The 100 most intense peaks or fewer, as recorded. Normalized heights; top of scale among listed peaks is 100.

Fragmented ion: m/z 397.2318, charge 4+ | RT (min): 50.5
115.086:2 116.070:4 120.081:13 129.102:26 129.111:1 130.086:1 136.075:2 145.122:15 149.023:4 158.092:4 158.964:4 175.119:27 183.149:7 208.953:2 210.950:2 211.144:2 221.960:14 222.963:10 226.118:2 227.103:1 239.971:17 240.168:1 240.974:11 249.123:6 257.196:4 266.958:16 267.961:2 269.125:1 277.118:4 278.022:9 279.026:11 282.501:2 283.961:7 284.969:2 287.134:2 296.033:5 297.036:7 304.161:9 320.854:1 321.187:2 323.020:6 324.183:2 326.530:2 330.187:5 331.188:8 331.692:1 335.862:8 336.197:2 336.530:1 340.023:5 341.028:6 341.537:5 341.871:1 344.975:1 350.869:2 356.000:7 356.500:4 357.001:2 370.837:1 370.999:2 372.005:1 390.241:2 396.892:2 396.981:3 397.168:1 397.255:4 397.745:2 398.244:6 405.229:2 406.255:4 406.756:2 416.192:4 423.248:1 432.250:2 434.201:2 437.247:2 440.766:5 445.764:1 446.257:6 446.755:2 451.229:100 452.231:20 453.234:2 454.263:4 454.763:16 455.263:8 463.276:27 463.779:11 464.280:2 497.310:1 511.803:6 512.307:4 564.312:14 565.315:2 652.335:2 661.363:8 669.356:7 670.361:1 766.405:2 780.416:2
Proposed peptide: KKPEKVTNPLFER - 99%
Elemental formula: C72H120N20O20
Theoretical neutral mass: 1584.8988 Da
Precursor mass error: -0.4 ppm
Bond coverage: 7 of 12
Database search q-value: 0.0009
Fragment assignments: 175.119 = y1+, 304.161 = y2+, 451.229 = y3+, 226.118 = y3++, 564.312 = y4+, 661.363 = y5+, 331.188 = y5++, 257.196 = b2+, 129.102 = b2++, 406.255 = b7++, 463.276 = b8++, 511.803 = b9++, 341.537 = b9+++, 158.092 = y1-NH3+, 287.134 = y2-NH3+, 434.201 = y3-NH3+, 240.168 = b2-NH3+, 454.763 = b8-NH3++, 183.149 = internal-PL-CO, 211.144 = internal-PL, 227.103 = internal-PE, 249.123 = internal-FE-CO, 277.118 = internal-FE, 454.263 = internal-PEKV, 669.356 = internal-PEKVTN, 120.081 = imm(F), 129.111 = imm(R), 331.692 = y5++ iso1, 341.871 = b9+++ iso1, 406.756 = b7++ iso1, 452.231 = y3+ iso1, 453.234 = y3+ iso2, 455.263 = b8-NH3++ iso1, 463.779 = b8++ iso1, 464.280 = b8++ iso2, 512.307 = b9++ iso1, 565.315 = y4+ iso1, 670.361 = internal-PEKVTN iso1

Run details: The sample was taken from Arabidopsis thaliana. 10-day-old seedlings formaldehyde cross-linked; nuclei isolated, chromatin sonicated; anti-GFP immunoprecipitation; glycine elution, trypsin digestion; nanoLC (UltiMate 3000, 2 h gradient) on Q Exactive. Proteolysis: trypsin. Instrument: Q Exactive, HCD.